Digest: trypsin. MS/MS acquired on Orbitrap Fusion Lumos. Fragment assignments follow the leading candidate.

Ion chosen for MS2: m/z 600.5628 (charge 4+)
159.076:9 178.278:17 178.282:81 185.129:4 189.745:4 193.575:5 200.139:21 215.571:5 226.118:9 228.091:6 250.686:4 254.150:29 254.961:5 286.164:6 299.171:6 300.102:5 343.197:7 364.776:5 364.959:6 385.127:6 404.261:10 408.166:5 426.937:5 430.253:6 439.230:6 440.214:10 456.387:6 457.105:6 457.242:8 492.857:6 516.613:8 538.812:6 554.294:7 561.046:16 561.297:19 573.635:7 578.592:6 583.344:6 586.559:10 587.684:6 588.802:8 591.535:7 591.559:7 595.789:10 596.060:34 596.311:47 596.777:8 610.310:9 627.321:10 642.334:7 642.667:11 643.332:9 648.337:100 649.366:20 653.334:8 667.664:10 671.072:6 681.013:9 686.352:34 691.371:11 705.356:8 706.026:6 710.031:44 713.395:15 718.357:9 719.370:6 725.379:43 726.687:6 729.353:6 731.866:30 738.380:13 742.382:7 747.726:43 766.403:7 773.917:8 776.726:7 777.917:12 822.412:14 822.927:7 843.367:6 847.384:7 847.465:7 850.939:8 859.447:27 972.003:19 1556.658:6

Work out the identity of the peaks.
648.34 = y17+++ | 596.31 = prec-NH3++++ | 710.03 = y19+++ | 747.73 = y20+++ | 686.35 = y18+++ | 596.06 = prec-H2O++++ | 254.15 = b3-H2O | 859.45 = y15++ | 649.37 = y12++ | 972.00 = y17++ | 561.30 = y20++++ M+1 | 561.05 = y20++++ | 713.40 = y13++ | 777.92 = y14++ | 691.37 = y6 | 440.21 = b5-NH3 | 404.26 = y3 | 159.08 = b2 | 226.12 = int. PQ | 850.94 = y15-NH3++ | 457.24 = b5 | 554.29 = b6 | 343.20 = b4 | 847.47 = y8 | 299.17 = int. LAN | 439.23 = b5-H2O | 185.13 = int. LA

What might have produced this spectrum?
GTLANPQYEQTVIHGVATDTRK
How sure: firm, 99%